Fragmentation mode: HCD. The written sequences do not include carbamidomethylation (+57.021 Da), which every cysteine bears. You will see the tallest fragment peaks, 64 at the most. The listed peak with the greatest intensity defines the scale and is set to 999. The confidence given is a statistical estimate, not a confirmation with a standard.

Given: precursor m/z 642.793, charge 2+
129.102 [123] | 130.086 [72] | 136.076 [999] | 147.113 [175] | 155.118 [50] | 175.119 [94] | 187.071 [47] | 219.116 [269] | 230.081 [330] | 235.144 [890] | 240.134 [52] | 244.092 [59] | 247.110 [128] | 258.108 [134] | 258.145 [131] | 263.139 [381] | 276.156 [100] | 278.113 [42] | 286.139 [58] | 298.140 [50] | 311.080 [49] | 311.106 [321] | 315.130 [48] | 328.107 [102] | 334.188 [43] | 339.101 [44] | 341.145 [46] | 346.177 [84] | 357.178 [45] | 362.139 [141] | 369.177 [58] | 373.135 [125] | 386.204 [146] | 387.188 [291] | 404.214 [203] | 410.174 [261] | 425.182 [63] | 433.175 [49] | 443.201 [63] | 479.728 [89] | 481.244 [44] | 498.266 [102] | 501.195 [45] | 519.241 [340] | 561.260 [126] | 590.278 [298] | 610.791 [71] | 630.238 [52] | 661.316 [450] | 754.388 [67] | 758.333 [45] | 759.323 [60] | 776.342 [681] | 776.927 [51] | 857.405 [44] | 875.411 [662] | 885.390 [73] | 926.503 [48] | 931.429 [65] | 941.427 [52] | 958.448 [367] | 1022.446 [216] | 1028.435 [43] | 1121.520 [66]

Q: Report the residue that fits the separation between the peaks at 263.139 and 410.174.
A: The peaks are 147.035 apart, matching methionine (M) with oxidation with residue mass 147.035.

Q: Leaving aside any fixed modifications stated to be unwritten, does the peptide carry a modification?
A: Yes, report oxidation on M3.

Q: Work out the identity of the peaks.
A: y1 = 147.113; y2 = 276.156; y3 = 404.214; y4 = 519.241; y5 = 590.278; y6 = 661.316; y7 = 776.342; y8 = 875.411; y9 = 1022.446; b2 = 263.139; b3 = 410.174; y1-H2O = 129.102; y1-NH3 = 130.086; y2-H2O = 258.145; y3-H2O = 386.204; y3-NH3 = 387.188; y7-H2O = 758.333; y7-NH3 = 759.323; y8-H2O = 857.405; y9-CH4SO = 958.448; b3-CH4SO = 346.177; a2 = 235.144; prec-CH4SO++ = 610.791; DA internal = 187.071; M[+15.9949]V-CO internal = 219.116; DQ internal = 244.092; M[+15.9949]V internal = 247.110; QE internal = 258.108; VDA internal = 286.139; YM[+15.9949] internal = 311.106; ADQ internal = 315.130; VDAA internal = 357.178; M[+15.9949]VD internal = 362.139; DQE internal = 373.135; M[+15.9949]VDA internal = 433.175; immonium Y = 136.076

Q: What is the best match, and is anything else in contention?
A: VYM[+15.9949]VDAADQEK
Certainty: very high, 99%

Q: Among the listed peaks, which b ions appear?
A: b2 and b3.

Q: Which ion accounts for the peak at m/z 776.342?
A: The peak at m/z 776.342 belongs to y7, i.e. the last 7 residues (DAADQEK), charge 1+.

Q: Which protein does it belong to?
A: ADP-ribosylation factor-like protein 8A (ARL8A, Q96BM9), residues 93 to 103.

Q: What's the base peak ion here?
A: m/z 136.076 is immonium Y: the immonium ion of tyrosine.